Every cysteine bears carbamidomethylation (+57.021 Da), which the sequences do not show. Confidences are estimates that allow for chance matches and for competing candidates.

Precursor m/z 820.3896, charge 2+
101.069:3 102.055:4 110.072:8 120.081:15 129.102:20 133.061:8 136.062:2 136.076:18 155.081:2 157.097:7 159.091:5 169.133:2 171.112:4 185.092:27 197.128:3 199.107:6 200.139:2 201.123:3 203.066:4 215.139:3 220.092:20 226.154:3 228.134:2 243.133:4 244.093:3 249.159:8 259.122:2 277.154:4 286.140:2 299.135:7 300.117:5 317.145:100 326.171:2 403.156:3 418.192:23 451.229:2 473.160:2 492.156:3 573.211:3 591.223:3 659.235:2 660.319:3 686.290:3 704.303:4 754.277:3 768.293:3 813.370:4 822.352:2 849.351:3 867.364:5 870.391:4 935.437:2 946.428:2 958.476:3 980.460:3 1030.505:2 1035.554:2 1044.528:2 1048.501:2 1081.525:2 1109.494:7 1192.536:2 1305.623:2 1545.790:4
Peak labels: y1 at 133.061 | y2 at 220.092 | y3 at 317.145 | y4 at 418.192 | y6 at 660.319 | b2 at 277.154 | b8 at 867.364 | b9 at 980.460 | b10 at 1109.494 | y2-NH3 at 203.066 | y3-H2O at 299.135 | y3-NH3 at 300.117 | b12-H2O at 1305.623 | a2 at 249.159 | internal PS-CO at 157.097 | internal TP-CO at 171.112 | internal PS at 185.092 | internal LT-H2O at 197.128 | internal TP at 199.107 | internal LT at 215.139 | internal IE at 243.133 | internal TPS at 286.140 | immonium E at 102.055 | immonium Y at 136.076
Putative peptide: LYSSSDDVIELTPSN
Estimated confidence: 99%
Modified residues: none | Mass error: +1.3 ppm | Bonds covered: 8 of 14 | Protein's organism: Mus musculus

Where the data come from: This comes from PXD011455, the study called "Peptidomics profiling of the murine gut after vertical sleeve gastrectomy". Source organism: Mus musculus. The study asks whether raised plasma GLP-1 and PYY after bariatric surgery come from changes in gut hormone production. Peptides were profiled in stomach, intestinal regions and pancreas of mice after vertical sleeve gastrectomy or sham surgery. The sample: extract: 80% acetonitrile supernatant, HLB solid phase extraction, reduced and alkylated peptides. The samples were not digested with a protease. These spectra were measured on Q Exactive.